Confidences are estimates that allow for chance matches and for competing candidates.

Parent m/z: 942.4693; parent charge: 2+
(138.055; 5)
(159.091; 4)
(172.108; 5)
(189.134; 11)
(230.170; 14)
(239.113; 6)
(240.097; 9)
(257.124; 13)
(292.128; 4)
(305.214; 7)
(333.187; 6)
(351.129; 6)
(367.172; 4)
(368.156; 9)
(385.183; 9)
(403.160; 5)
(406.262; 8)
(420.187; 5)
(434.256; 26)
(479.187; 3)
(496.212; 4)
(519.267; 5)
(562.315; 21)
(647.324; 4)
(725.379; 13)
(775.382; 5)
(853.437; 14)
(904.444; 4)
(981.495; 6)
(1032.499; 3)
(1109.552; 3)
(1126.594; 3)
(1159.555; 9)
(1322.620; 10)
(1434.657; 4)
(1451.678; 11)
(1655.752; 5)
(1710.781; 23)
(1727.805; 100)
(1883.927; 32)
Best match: [TMTpro]-EQYQQQQQWGSR[Methyl] 0.90
Error: -0.3 ppm
Source protein: Heterogeneous nuclear ribonucleoprotein D0 (Hnrnpd, Q60668)
Residues: 261-272
Protein's organism: Mus musculus
Observed mass: 1882.924 Da
Marked peaks:
* 189.134 = y1
* 333.187 = y3
* 519.267 = y4
* 647.324 = y5
* 775.382 = y6
* 1159.555 = y9
* 1322.620 = y10
* 434.256 = b1
* 562.315 = b2
* 725.379 = b3
* 853.437 = b4
* 981.495 = b5
* 1109.552 = b6
* 172.108 = y1-NH3
* 406.262 = a1
* 1883.927 = precursor
* 385.183 = QQQ internal
* 420.187 = QYQ internal
* 159.091 = Imm-W
* 305.214 = cleaved tag

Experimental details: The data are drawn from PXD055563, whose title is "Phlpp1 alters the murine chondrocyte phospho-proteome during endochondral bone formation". Organism of origin: Mus musculus. Enzymatic digestion was performed using trypsin. For these measurements the instrument was Orbitrap Fusion Lumos.